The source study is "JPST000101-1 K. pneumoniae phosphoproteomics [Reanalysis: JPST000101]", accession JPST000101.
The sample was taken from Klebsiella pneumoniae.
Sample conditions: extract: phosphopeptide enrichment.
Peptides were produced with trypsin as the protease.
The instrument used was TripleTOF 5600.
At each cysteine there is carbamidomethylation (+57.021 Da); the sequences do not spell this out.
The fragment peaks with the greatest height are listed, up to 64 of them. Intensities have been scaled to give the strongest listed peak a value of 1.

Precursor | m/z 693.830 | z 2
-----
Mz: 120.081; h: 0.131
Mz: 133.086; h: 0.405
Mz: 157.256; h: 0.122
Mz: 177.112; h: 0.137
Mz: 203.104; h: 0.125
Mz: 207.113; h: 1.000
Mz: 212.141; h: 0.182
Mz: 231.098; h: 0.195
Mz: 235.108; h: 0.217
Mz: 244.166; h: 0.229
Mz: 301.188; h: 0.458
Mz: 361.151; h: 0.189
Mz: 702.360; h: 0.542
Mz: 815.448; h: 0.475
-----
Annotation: a2 = 207.113, y7 = 702.360, y8 = 815.448, y3 = 301.188, y2 = 244.166, b2 = 235.108, b4-H3PO4 = 361.151, imm(F) = 120.081
Leading candidate: SFGS(ph)IIACAVGPK
Estimated probability: 80%
Also possible: S(ph)FGSIIACAVGPK (prob. 15%)
Precursor neutral mass: 1385.645 Da